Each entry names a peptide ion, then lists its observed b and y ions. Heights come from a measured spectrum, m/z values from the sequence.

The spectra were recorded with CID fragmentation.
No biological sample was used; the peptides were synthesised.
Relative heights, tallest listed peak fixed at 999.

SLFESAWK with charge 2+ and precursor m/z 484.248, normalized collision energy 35
147.113 8 y1
201.123 206 b2
246.134 1 y4++
333.192 43 y2
348.192 57 b3
384.190 82 y6++
404.229 25 y3
440.732 18 y7++
477.234 33 b4
491.261 76 y4
564.266 11 b5
620.304 164 y5
635.304 22 b6
767.372 999 y6
821.383 39 b7
880.456 2 y7

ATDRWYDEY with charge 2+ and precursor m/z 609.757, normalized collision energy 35
173.092 4 b2
182.081 125 y1
222.614 1 b4++
288.119 7 b3
311.124 70 y2
397.185 5 b6++
426.151 141 y3
444.220 121 b4
454.698 103 b7++
466.201 3 y6++
519.220 782 b8++
523.714 1 y7++
574.238 28 y8++
589.214 84 y4
630.299 213 b5
775.293 80 y5
793.363 681 b6
908.390 473 b7
931.394 29 y6
1037.432 999 b8
1046.421 82 y7
1147.469 2 y8

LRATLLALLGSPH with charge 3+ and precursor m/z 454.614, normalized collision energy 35
156.077 7 y1
199.095 5 y4++
253.130 8 y2
255.637 16 y5++
270.192 1 b2
312.179 27 y6++
334.726 3 b6++
340.162 27 y3
341.230 9 b3
347.698 9 y7++
370.245 48 b7++
397.183 519 y4
404.240 3 y8++
426.787 271 b8++
442.277 2 b4
460.782 12 y9++
483.329 999 b9++
510.267 83 y5
511.306 22 y10++
511.840 97 b10++
603.882 6 b12++
623.351 18 y6
668.445 5 b6
694.388 2 y7
739.482 37 b7
852.567 67 b8

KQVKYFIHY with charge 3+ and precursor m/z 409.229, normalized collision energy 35
129.084 143 b2++
160.074 1 y2++
182.081 335 y1
242.666 16 b4++
257.161 11 b2
290.150 26 y4++
319.140 83 y2
324.197 53 b5++
356.229 74 b3
371.682 425 y5++
397.732 465 b6++
432.224 172 y3
435.729 30 y6++
454.274 34 b7++
484.324 133 b4
485.263 207 y7++
522.803 999 b8++
549.293 260 y8++
579.293 230 y4
647.388 7 b5
742.356 129 y5
794.456 2 b6
870.451 14 y6
907.540 4 b7

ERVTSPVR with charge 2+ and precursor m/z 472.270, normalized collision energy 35
175.119 176 y1
274.187 5 y2
280.164 2 y5++
286.151 65 b2
287.153 8 b5++
329.698 1 y6++
335.680 20 b6++
371.240 90 y3
385.214 20 b7++
385.219 20 b3
407.748 999 y7++
458.272 80 y4
486.267 11 b4
559.320 140 y5
573.299 68 b5
658.388 215 y6
670.352 6 b6
769.420 275 b7
814.489 2 y7

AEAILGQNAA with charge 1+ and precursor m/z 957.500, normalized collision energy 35
275.135 3 y3
385.208 41 b4
403.194 8 y4
460.215 88 y5
498.292 69 b5
555.314 31 b6
573.299 273 y6
683.372 208 b7
686.383 112 y7
757.420 99 y8
797.415 266 b8
868.452 999 b9
886.463 46 y9

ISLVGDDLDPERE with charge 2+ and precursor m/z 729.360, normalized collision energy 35
304.162 38 y2
314.207 60 b3
413.276 110 b4
433.204 12 y3
437.201 2 y7++
470.297 20 b5
494.715 4 y8++
523.225 4 y9++
530.257 951 y4
572.759 73 y10++
585.324 47 b6
629.302 319 y11++
645.284 345 y5
655.833 350 b12++
672.818 40 y12++
700.351 90 b7
758.368 136 y6
813.435 103 b8
873.395 159 y7
928.462 564 b9
988.422 188 y8
1025.515 3 b10
1045.443 999 y9
1144.512 270 y10
1154.558 37 b11
1257.596 47 y11
1310.659 9 b12
1344.628 23 y12

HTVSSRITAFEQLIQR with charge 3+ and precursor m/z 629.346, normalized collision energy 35
213.111 18 b4++
239.114 103 b2
265.176 19 y4++
303.178 41 y2
329.206 35 y5++
334.677 2 b6++
338.182 20 b3
391.219 54 b7++
416.262 61 y3
425.214 10 b4
441.743 28 b8++
467.261 35 y7++
477.262 62 b9++
512.246 67 b5
529.346 55 y4
550.796 74 b10++
553.304 100 y9++
615.317 230 b11++
657.404 170 y5
668.347 23 b6
679.347 62 b12++
687.896 8 y11++
731.412 46 y12++
735.889 101 b13++
774.928 263 y13++
781.432 48 b7
786.447 60 y6
792.431 155 b14++
824.462 999 y14++
856.460 318 b15++
874.986 927 y15++
882.479 54 b8
933.515 31 y7
1004.552 25 y8
1100.585 46 b10
1105.600 6 y9
1218.684 11 y10
1229.627 5 b11
1470.770 2 b13

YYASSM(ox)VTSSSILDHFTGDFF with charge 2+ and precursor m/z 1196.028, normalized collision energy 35
398.171 21 b3
428.182 9 y3
485.203 30 y4
572.235 13 b5
586.251 53 y5
693.322 23 y12++
719.271 64 b6
733.319 43 y6
736.838 38 y13++
787.362 19 y14++
818.339 184 b7
829.872 29 b15++
836.896 66 y15++
870.378 212 y7
919.387 104 b8
953.930 124 y17++
982.441 64 b18++
985.405 334 y8
997.446 235 y18++
1006.419 83 b9
1032.965 470 y19++
1039.954 999 b19++
1093.451 84 b10
1098.489 604 y9
1113.488 628 b20++
1114.496 113 y20++
1180.483 80 b11
1211.573 143 y10
1293.567 69 b12
1298.605 371 y11
1385.637 379 y12
1406.651 97 b13
1472.669 526 y13
1521.678 81 b14
1573.717 776 y14
1658.737 68 b15
1672.785 256 y15
1805.805 136 b16
1819.821 105 y16
1906.853 290 y17
1963.874 19 b18
1993.885 109 y18

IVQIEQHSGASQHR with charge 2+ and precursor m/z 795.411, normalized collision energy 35
312.178 106 y2
341.218 363 b3
440.213 154 y8++
440.236 154 y3
454.302 81 b4
496.762 33 b9++
504.242 19 y9++
527.268 364 y4
568.763 91 y10++
575.796 13 b11++
583.345 195 b5
598.306 90 y5
625.305 127 y11++
639.826 8 b12++
655.327 477 y6
689.335 252 y12++
708.355 10 b13++
711.404 108 b6
738.869 69 y13++
742.359 999 y7
848.462 490 b7
879.418 995 y8
935.495 254 b8
992.516 35 b9
1007.477 834 y9
1063.553 251 b10
1136.519 685 y10
1150.585 75 b11
1249.603 216 y11
1278.644 88 b12
1377.662 45 y12
1415.703 198 b13